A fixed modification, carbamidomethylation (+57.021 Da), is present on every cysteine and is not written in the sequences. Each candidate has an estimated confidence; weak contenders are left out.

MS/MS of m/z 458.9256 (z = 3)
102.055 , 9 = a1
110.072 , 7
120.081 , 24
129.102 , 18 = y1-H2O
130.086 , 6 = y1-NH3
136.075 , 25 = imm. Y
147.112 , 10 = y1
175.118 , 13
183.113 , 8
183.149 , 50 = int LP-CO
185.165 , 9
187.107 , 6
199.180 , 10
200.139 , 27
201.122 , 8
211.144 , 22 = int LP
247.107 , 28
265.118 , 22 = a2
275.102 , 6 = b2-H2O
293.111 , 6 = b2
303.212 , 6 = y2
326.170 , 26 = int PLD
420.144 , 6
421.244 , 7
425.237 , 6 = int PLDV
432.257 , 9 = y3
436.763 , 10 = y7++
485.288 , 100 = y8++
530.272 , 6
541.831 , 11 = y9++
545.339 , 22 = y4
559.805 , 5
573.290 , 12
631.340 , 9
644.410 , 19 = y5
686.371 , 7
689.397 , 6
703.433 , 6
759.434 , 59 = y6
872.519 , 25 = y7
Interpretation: EYLPLDVIERK (99%)
Mods: none; Error: -0.4 ppm; Cleavages seen: 9 of 10; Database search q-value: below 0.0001; Precursor neutral mass: 1373.755 Da; Residues the ladder does not order: E1-Y2

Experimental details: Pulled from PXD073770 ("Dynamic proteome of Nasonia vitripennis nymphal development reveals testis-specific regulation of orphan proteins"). Source species: Nasonia vitripennis. Digest: trypsin. Run on Q Exactive HF.